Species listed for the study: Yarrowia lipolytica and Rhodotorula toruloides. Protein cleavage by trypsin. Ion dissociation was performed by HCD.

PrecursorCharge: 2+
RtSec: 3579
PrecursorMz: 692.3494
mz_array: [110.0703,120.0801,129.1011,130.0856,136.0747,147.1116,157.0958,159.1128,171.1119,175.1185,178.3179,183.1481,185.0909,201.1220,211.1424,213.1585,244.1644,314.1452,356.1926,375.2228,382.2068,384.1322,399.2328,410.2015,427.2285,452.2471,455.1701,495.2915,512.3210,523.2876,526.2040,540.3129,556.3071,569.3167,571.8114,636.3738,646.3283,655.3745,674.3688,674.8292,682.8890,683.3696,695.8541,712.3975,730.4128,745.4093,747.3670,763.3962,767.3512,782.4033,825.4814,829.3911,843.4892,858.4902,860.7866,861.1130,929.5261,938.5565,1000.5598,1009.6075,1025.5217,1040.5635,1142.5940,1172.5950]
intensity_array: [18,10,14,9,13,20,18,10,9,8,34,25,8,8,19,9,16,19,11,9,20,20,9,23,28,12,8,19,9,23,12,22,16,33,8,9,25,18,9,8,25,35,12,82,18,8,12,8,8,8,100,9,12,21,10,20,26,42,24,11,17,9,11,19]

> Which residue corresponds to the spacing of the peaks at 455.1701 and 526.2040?
The gap is 71.0339, which matches alanine (A), residue mass 71.0371.

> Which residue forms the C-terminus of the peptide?
K = lysine.

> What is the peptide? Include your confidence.
- DMHAALQLELDK - secure, 99%

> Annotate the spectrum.
y10^2 at 569.32; y8 at 929.53; y9 at 1000.56; y7 at 858.49; b3 at 384.13; y1 at 147.11; immonium H at 110.07; y1-H2O at 129.10; b5 at 526.20; y3 at 375.22; y1-NH3 at 130.09; y6 at 745.41; b7 at 767.35; b4 at 455.17